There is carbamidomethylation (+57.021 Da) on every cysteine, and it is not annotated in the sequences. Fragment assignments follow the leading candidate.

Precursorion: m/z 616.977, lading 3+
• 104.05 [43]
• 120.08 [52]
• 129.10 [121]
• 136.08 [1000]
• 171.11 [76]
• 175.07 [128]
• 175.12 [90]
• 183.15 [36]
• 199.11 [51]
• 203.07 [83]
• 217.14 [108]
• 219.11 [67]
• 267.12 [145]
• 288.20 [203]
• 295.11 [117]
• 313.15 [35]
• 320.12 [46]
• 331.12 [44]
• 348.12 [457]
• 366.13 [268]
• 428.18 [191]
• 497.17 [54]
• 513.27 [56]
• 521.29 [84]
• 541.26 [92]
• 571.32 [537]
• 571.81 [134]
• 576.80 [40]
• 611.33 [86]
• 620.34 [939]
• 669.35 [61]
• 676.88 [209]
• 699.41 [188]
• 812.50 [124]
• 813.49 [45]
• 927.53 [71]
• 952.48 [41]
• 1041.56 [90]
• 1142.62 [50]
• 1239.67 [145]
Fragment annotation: 104.05 (M immonium), 136.08 (Y immonium), 171.11 (internal PT-CO), 175.07 (a2+), 175.12 (y1+), 199.11 (internal PT), 203.07 (b2+), 267.12 (internal YM-CO), 288.20 (y2+), 295.11 (internal YM), 313.15 (internal PTN), 331.12 (internal TND), 348.12 (b3-H2O+), 366.13 (b3+), 428.18 (internal PTND), 497.17 (b4+), 521.29 (y9++), 541.26 (internal PTNDL), 571.32 (y5+), 571.81 (y10++), 611.33 (y11-H2O++), 620.34 (y11++), 669.35 (internal PTNDLK), 676.88 (y12++), 699.41 (y6+), 812.50 (y7+), 927.53 (y8+), 1142.62 (y10+), 1239.67 (y11+)
Top hit: DSYMIPTNDLKPGELR (very strong, 99%)
Modified residues: none | Formula: C80H129N21O27S | Intensity explained: 89% | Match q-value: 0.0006 | Cleavage: one end was not made by the enzyme | Order not shown by the fragments: D1-S2, P12-E14

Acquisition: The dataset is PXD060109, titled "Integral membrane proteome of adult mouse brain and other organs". organism=Mus musculus. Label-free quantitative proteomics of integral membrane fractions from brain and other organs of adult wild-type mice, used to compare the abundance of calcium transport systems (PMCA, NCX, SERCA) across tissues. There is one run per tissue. The proteins were cleaved with trypsin.